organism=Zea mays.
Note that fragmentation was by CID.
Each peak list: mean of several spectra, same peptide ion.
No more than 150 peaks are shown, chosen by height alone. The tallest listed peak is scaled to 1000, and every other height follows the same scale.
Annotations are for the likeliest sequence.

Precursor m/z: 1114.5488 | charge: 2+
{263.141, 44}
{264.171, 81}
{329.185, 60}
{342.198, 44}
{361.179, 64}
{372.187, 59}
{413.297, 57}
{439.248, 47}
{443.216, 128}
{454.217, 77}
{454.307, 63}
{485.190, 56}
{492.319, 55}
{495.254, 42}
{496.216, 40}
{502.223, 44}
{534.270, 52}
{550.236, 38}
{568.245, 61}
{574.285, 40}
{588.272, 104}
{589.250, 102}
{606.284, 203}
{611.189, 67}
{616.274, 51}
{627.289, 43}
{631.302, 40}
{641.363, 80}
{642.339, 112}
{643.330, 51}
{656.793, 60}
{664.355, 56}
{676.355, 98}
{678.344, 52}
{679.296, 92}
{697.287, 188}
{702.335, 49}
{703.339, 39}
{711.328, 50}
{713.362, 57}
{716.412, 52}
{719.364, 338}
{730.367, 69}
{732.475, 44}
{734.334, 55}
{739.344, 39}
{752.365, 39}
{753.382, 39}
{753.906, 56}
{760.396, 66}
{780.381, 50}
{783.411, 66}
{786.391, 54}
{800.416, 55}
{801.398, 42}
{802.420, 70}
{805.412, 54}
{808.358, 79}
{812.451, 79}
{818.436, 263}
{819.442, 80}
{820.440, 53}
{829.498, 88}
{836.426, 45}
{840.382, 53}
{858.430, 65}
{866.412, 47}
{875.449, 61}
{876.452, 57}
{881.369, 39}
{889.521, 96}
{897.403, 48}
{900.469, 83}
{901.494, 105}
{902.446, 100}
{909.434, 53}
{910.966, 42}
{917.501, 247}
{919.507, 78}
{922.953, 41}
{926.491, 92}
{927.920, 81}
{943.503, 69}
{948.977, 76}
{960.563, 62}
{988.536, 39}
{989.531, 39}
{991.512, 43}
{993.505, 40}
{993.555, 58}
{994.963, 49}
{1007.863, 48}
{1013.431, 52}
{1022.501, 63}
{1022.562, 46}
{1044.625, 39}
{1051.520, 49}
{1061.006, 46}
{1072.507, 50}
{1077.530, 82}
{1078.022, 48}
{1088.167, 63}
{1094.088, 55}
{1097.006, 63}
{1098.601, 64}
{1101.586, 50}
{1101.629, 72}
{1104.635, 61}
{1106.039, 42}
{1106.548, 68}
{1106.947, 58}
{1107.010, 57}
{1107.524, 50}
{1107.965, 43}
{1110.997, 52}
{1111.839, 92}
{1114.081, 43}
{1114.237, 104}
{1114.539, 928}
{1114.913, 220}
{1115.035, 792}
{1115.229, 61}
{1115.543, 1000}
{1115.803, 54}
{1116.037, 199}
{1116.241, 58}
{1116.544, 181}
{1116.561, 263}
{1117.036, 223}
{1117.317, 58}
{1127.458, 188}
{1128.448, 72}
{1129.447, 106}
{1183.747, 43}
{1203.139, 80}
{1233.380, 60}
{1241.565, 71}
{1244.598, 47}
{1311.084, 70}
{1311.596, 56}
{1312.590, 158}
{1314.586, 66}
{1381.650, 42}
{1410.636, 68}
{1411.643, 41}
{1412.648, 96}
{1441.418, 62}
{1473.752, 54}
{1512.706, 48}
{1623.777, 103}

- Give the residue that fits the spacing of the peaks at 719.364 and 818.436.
  The separation is 99.072, consistent with valine (V) at residue mass 99.068.

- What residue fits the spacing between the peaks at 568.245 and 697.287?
  The residue mass of glutamate (E) is 129.043, which matches the gap of 129.042.

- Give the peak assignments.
  454.217: y3 +FC(cam)K
568.245: y4 +N
697.287: y5 +E
897.403: y7 +SI
1127.458: y9 +DD
1410.636: y12 +VAL
329.185: b4
443.216: b5 +N
606.284: b6 +Y
719.364: b7 +L
818.436: b8 +V
917.501: b9 +V
988.536: b10 +A
1101.629: b11 +L
550.236: y4-H2O
679.296: y5-H2O
588.272: b6-H2O
589.250: b6-NH3
702.335: b7-NH3
800.416: b8-H2O
801.398: b8-NH3
900.469: b9-NH3
1106.039: precursor-NH3++
1114.539: precursor++
372.187: internal GISN
703.339: b7-NH3 13C
819.442: b8 13C
820.440: b8 13C2
989.531: b10 13C
1106.548: precursor-NH3++ 13C
1115.035: precursor++ 13C
1115.543: precursor++ 13C2
1116.037: precursor++ 13C3
1128.448: y9 13C
1411.643: y12 13C

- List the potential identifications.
  1. AGISNYLVVALDDSIENFC(cam)K, 99%

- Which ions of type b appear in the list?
  b4, b5, b6, b7, b8, b9, b10 and b11.

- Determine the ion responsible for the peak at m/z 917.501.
  The signal at m/z 917.501 corresponds to b9, namely the first 9 residues (AGISNYLVV), charge 1+.